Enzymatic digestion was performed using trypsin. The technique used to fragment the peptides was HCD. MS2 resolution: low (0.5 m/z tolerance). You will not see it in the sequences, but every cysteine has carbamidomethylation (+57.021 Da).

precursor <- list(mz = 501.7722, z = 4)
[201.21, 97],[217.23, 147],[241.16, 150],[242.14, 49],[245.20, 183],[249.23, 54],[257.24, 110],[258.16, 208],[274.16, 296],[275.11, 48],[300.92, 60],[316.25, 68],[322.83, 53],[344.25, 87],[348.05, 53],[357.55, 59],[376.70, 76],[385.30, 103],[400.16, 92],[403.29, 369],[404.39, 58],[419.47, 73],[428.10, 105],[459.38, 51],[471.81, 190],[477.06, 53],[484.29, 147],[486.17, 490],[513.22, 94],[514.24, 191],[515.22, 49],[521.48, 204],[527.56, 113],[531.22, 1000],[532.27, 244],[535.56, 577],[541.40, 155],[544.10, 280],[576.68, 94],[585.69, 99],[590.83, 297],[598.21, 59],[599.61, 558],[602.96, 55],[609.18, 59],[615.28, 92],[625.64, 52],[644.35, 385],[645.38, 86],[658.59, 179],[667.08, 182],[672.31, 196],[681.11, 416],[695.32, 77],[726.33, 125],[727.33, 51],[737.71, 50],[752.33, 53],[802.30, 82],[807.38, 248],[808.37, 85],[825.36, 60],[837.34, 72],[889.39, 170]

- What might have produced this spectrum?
  TRPEGGKPFVQYLQEVR 0.99

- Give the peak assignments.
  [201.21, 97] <unknown>,[217.23, 147] <unknown>,[241.16, 150] <b2-17>,[242.14, 49] <unknown>,[245.20, 183] <unknown>,[249.23, 54] <unknown>,[257.24, 110] <unknown>,[258.16, 208] <b2>,[274.16, 296] <y2>,[275.11, 48] <unknown>,[300.92, 60] <unknown>,[316.25, 68] <unknown>,[322.83, 53] <y5^2>,[344.25, 87] <unknown>,[348.05, 53] <unknown>,[357.55, 59] <unknown>,[376.70, 76] <unknown>,[385.30, 103] <unknown>,[400.16, 92] <b11^3>,[403.29, 369] <y3>,[404.39, 58] <unknown>,[419.47, 73] <unknown>,[428.10, 105] <unknown>,[459.38, 51] <unknown>,[471.81, 190] <unknown>,[477.06, 53] <unknown>,[484.29, 147] <b4>,[486.17, 490] <b9^2>,[513.22, 94] <y4-18 or a5>,[514.24, 191] <y4-17>,[515.22, 49] <y4-17+i>,[521.48, 204] <unknown>,[527.56, 113] <unknown>,[531.22, 1000] <y4>,[532.27, 244] <y4+i>,[535.56, 577] <b10^2>,[541.40, 155] <b5>,[544.10, 280] <unknown>,[576.68, 94] <unknown>,[585.69, 99] <unknown>,[590.83, 297] <unknown>,[598.21, 59] <b6>,[599.61, 558] <b11^2>,[602.96, 55] <unknown>,[609.18, 59] <unknown>,[615.28, 92] <unknown>,[625.64, 52] <unknown>,[644.35, 385] <y5>,[645.38, 86] <y5+i>,[658.59, 179] <unknown>,[667.08, 182] <unknown>,[672.31, 196] <unknown>,[681.11, 416] <b12^2>,[695.32, 77] <unknown>,[726.33, 125] <b7>,[727.33, 51] <b7+i>,[737.71, 50] <unknown>,[752.33, 53] <unknown>,[802.30, 82] <unknown>,[807.38, 248] <y6>,[808.37, 85] <y6+i>,[825.36, 60] <y14^2>,[837.34, 72] <unknown>,[889.39, 170] <unknown>

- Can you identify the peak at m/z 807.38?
  m/z: 807.38 | Ion: y6 | Description: the last 6 residues (YLQEVR), charge 1+

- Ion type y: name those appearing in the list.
  y2, y3, y4, y5, y6 and y14.